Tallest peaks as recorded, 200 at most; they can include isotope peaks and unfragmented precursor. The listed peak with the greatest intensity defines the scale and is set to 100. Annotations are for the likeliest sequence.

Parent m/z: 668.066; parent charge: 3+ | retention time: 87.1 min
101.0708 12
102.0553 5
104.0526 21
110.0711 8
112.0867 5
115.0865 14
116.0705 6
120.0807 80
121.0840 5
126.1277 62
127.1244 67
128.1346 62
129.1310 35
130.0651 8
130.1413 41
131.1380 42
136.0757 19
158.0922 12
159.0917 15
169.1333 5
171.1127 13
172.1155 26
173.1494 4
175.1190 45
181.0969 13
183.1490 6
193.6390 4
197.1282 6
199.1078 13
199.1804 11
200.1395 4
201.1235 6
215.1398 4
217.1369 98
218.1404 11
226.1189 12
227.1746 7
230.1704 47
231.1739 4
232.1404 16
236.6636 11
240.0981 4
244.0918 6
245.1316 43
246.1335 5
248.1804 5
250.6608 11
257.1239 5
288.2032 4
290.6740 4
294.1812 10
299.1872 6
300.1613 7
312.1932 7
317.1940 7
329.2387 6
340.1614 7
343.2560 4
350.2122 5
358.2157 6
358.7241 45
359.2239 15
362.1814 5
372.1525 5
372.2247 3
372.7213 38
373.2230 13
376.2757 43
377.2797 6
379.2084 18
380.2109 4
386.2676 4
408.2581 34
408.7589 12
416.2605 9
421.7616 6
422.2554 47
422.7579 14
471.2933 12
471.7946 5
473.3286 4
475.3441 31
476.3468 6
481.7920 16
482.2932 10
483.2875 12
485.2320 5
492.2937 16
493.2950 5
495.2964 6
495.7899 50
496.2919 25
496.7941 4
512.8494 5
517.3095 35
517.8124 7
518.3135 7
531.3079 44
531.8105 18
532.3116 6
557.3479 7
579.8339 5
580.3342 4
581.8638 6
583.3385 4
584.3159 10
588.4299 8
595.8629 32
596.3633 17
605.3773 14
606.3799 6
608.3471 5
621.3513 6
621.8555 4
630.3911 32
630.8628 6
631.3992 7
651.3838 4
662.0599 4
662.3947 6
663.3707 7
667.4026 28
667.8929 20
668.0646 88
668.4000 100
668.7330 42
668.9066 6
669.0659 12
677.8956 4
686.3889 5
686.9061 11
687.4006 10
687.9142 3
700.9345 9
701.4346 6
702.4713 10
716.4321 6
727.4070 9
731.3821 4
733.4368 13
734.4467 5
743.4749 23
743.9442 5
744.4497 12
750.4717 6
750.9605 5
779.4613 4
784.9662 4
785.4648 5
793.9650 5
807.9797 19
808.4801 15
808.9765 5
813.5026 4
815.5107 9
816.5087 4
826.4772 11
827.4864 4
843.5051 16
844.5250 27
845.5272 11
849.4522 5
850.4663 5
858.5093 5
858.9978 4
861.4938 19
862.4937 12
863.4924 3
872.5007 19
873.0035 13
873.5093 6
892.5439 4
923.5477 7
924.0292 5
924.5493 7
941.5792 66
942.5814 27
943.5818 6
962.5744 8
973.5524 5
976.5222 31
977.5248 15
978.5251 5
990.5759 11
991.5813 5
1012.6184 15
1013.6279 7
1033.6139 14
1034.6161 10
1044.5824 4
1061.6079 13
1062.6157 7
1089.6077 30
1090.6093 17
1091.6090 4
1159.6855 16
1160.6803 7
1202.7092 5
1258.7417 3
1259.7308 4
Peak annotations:
175.1190	y(1) +R
317.1940	y(3) +AA
416.2605	y(4) +V
517.3095	y(5) +T
630.3911	y(6) +L
743.4749	y(7) +L
844.5250	y(8) +T
941.5792	y(9) +P
471.2933	y(9)^2
1012.6184	y(10) +A
1159.6855	y(11) +F
1258.7417	y(12) +V
386.2676	b(1) +(+229.16)-R
193.6390	b(1)^2
250.6608	b(2)^2 +N
299.1872	b(3)^2 +P
372.7213	b(4)^2 +F
843.5051	b(5) +V
422.2554	b(5)^2
990.5759	b(6) +F
495.7899	b(6)^2
1061.6079	b(7) +A
531.3079	b(7)^2
579.8339	b(8)^2 +P
686.9061	b(10)^2 +TL
793.9650	b(12)^2 +LT
158.0922	y(1)-NH3
483.2875	b(2)-NH3
290.6740	b(3)-NH3^2
727.4070	b(4)-NH3
826.4772	b(5)-NH3
973.5524	b(6)-NH3
1044.5824	b(7)-NH3
621.3513	b(9)-H2O^2
677.8956	b(10)-H2O^2
784.9662	b(12)-H2O^2
815.5107	a(5)
962.5744	a(6)
1033.6139	a(7)
662.0599	precursor-H2O^3
662.3947	precursor-NH3^3
668.0646	precursor^3
171.1127	internal-VA
181.0969	internal-PT-H2O
197.1282	internal-TL-H2O
199.1078	internal-PT
199.1804	internal-LL-CO
201.1235	internal-TV
215.1398	internal-TL
227.1746	internal-LL
294.1812	internal-PTL-H2O
312.1932	internal-PTL
112.0867	R-NH3 immonium
120.0807	F immonium
230.1704	whole tag
126.1277	reporter ion
127.1244	reporter ion
128.1346	reporter ion
129.1310	reporter ion
130.1413	reporter ion
131.1380	reporter ion
121.0840	F immonium isotope
231.1739	whole tag isotope
373.2230	b(4)^2 isotope
422.7579	b(5)^2 isotope
471.7946	y(9)^2 isotope
496.2919	b(6)^2 isotope
496.7941	b(6)^2 2nd isotope
518.3135	y(5) isotope
531.8105	b(7)^2 isotope
532.3116	b(7)^2 2nd isotope
580.3342	b(8)^2 isotope
621.8555	b(9)-H2O^2 isotope
631.3992	y(6) isotope
668.4000	precursor^3 isotope
668.7330	precursor^3 2nd isotope
669.0659	precursor^3 3rd isotope
785.4648	b(12)-H2O^2 isotope
816.5087	a(5) isotope
827.4864	b(5)-NH3 isotope
845.5272	y(8) isotope
942.5814	y(9) isotope
943.5818	y(9) 2nd isotope
991.5813	b(6) isotope
1013.6279	y(10) isotope
1034.6161	a(7) isotope
1062.6157	b(7) isotope
1160.6803	y(11) isotope
Rank 1: (+229.16)-RNPFVFAPTLLTVAAR, 99%
Mods: a TMT 6/10/11-plex tag on the N-terminus
Molecular formula: C91[13C]4H153N24[15N]O22
Share of listed intensity explained: 57%
From protein: Afamin (AFM, A0A8I3NCZ8)
Position in protein: 169-184
Organism: Canis lupus
Measured neutral mass: 2001.176 Da
Order not fixed by the main ion series: none
Apparently also in the isolation window: (+229.16)-VLDEFK(+229.16)PLVDEPQNLVK(+229.16) (4+, m/z 668.40): y(1) 376.2757, y(2) 475.3441, b(3) 557.3479, y(3) 588.4299, b(4) 686.3889, y(4) 702.4713

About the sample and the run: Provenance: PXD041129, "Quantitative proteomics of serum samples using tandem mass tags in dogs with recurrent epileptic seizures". Sample species: Canis lupus. Digestion protease: trypsin. Run on Q Exactive.